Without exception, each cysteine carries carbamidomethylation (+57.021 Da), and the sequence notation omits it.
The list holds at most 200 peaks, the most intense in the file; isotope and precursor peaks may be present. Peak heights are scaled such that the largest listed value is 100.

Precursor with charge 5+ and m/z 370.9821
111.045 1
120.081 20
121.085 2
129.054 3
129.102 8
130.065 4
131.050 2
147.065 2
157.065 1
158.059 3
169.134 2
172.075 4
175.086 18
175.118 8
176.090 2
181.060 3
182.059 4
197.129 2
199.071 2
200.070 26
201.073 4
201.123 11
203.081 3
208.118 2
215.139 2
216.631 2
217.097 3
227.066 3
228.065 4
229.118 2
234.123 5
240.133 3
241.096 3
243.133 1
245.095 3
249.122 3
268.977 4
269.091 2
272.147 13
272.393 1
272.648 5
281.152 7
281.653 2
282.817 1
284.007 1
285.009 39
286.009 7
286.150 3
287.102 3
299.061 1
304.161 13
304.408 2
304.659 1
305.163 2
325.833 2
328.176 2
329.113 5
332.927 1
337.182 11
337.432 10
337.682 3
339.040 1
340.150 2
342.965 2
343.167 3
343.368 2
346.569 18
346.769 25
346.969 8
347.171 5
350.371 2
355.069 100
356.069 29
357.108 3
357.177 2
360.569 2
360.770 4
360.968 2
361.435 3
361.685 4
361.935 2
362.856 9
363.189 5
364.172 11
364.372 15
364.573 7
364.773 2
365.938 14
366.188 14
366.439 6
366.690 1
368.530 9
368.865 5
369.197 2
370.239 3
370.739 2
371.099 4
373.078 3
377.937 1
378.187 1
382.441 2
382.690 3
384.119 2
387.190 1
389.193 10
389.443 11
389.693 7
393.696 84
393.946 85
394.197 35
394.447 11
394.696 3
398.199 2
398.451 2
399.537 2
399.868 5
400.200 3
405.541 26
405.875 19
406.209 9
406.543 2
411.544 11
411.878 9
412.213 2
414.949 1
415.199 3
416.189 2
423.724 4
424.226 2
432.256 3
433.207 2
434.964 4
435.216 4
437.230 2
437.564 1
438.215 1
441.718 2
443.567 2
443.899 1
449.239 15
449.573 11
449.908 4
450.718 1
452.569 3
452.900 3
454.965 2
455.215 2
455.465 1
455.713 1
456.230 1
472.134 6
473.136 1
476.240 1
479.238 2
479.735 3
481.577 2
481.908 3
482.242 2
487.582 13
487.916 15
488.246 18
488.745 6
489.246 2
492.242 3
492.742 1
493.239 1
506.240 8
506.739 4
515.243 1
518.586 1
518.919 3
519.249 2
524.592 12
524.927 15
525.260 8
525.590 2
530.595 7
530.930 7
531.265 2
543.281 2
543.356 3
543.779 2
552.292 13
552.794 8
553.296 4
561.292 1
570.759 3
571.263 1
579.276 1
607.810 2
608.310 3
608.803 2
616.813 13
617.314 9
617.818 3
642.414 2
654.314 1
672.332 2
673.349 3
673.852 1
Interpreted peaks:
  175.12 y1
  304.16 y2
  432.26 y3
  216.63 y3^2
  561.29 y4
  281.15 y4^2
  423.72 y6^2
  282.82 y6^3
  488.25 y7^2
  325.83 y7^3
  552.29 y8^2
  368.53 y8^3
  616.81 y9^2
  411.54 y9^3
  673.35 y10^2
  449.24 y10^3
  487.58 y11^3
  530.60 y12^3
  286.15 y2-H2O
  208.12 y3-NH3^2
  543.28 y4-H2O
  272.15 y4-H2O^2
  672.33 y5-H2O
  479.24 y7-H2O^2
  479.74 y7-NH3^2
  543.78 y8-NH3^2
  607.81 y9-H2O^2
  234.12 a2
  120.08 imm. F
  121.09 imm. F M+1
  272.65 y4-H2O^2 M+1
  281.65 y4^2 M+1
  305.16 y2 M+1
  368.87 y8^3 M+1
  369.20 y8^3 M+2
  411.88 y9^3 M+1
  412.21 y9^3 M+2
  424.23 y6^2 M+1
  449.57 y10^3 M+1
  449.91 y10^3 M+2
  487.92 y11^3 M+1
  488.75 y7^2 M+1
  489.25 y7^2 M+2
  530.93 y12^3 M+1
  531.27 y12^3 M+2
  552.79 y8^2 M+1
  553.30 y8^2 M+2
  608.31 y9-H2O^2 M+1
  617.31 y9^2 M+1
  617.82 y9^2 M+2
  673.85 y10^2 M+1
Peptide: NFEDLEKEREEKER (secure, 99%)
Mass error: -3.5 ppm | Species: Homo sapiens | Observed mass: 1849.874 Da | Residues whose order the peaks leave open: N1-F2, R9-E10

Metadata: Taxonomy: Homo sapiens. Protease for the digest: trypsin. Spectra were acquired by HCD fragmentation.